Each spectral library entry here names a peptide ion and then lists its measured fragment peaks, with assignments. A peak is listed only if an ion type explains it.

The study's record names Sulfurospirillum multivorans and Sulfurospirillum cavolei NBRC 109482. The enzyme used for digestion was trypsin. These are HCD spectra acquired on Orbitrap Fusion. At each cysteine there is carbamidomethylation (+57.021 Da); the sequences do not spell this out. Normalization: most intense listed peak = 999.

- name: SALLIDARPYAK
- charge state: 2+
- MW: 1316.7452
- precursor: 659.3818
Peak m/z	Rel. Int.	annotation
129.102	863	y1-H2O
130.086	161	y1-NH3
131.081	131	a2
136.076	382	immonium Y
147.113	353	y1
159.076	330	b2
199.180	195	internal LL-CO
200.139	84	y2-H2O
201.123	229	y2-NH3
218.150	102	y2
227.175	150	internal LL
229.118	107	internal ID
244.165	132	a3
272.160	999	b3
357.250	138	a4
385.244	304	b4
467.262	80	y8^2
478.266	99	y4
523.804	183	y9^2
580.346	198	y10^2
607.345	63	y11-NH3^2
634.368	64	y5
705.405	616	y6
820.432	866	y7
840.495	81	b8
933.516	901	y8
1046.600	547	y9
1159.684	72	y10
1171.645	78	b11
$$$$
Probability correct: 99%

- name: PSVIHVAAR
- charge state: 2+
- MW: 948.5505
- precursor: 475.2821
Peak m/z	Rel. Int.	annotation
110.071	742	immonium H
157.097	145	a2
167.081	233	b2-H2O
175.119	428	y1
185.092	344	b2
266.150	290	b3-H2O
277.164	246	y5^2
284.160	413	b3
317.193	180	y3
333.706	124	y6^2
383.240	107	y7^2
416.262	351	y4
426.756	190	y8^2
437.251	202	internal SVIH
553.321	999	y5
666.405	686	y6
765.474	235	y7
852.506	458	y8
$$$$
Probability correct: 99%

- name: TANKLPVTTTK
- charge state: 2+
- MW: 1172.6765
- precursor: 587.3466
Peak m/z	Rel. Int.	annotation
129.102	641	y1-H2O
130.086	185	y1-NH3
145.097	293	a2
147.113	382	y1
173.092	313	b2
201.123	95	internal VT
203.103	198	internal TT
243.145	215	internal NK
248.160	130	y2
287.135	87	b3
349.208	102	y3
415.230	155	b4
450.256	137	y4
501.303	144	y9^2
510.303	140	b5-H2O
511.287	78	b5-NH3
528.314	320	b5
536.822	76	y10^2
578.339	90	parent-H2O^2
578.835	92	parent-NH3^2
646.377	999	y6
759.461	609	y7
887.555	167	y8
1001.601	164	y9
$$$$
Probability correct: 99%

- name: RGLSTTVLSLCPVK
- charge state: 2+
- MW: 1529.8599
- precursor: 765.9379
Peak m/z	Rel. Int.	annotation
129.102	412	y1-H2O
130.086	159	y1-NH3
133.043	183	immonium C(cam)
147.113	503	y1
246.181	80	y2
343.234	846	y3
357.159	74	internal CPV
449.261	145	b9-H2O^2
458.266	120	b9^2
503.265	224	y4
505.803	147	b10-H2O^2
703.380	81	y6
715.410	146	b7
756.936	100	parent-H2O^2
757.428	280	parent-NH3^2
828.495	208	b8
897.517	109	b9-H2O
915.527	199	b9
1000.617	165	a10
1028.611	496	b10
1160.646	240	a11
1188.641	999	b11
1356.767	81	y13-H2O
1384.763	180	b13
$$$$
Probability correct: 90%
Not ruled out: RGLSTVTLSLCPVK (10%)